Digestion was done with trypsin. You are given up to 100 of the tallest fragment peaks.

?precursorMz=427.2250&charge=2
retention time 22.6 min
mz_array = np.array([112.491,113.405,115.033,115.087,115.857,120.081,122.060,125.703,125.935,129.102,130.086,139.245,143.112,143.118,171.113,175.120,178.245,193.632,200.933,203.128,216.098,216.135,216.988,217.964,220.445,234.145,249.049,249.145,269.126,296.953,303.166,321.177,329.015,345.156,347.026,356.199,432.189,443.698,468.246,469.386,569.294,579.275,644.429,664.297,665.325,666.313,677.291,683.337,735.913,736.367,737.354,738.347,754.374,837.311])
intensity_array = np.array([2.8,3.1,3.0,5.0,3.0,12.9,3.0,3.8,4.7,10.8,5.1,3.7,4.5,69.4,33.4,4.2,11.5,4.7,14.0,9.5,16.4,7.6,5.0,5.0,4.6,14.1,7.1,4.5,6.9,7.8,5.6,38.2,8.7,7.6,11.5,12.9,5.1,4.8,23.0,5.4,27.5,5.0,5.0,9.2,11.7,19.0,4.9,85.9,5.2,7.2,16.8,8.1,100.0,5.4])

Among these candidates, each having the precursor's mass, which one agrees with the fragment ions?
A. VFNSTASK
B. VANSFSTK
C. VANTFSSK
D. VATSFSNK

Result: C, VANTFSSK. b and y ions with a match: 2 for A, 4 for B, 7 for C and 3 for D.

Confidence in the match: 99%
Ions assigned: 120.081 [imm F]; 129.102 [y1-H2O]; 130.086 [y1-NH3]; 143.118 [a2]; 171.113 [b2]; 216.098 [int(NT)]; 216.135 [y2-H2O]; 234.145 [y2]; 303.166 [y3-H2O]; 321.177 [y3]; 468.246 [y4]; 569.294 [y5]; 665.325 [y6-H2O]; 666.313 [y6-NH3]; 683.337 [y6]; 736.367 [y7-H2O]; 737.354 [y7-NH3]; 754.374 [y7]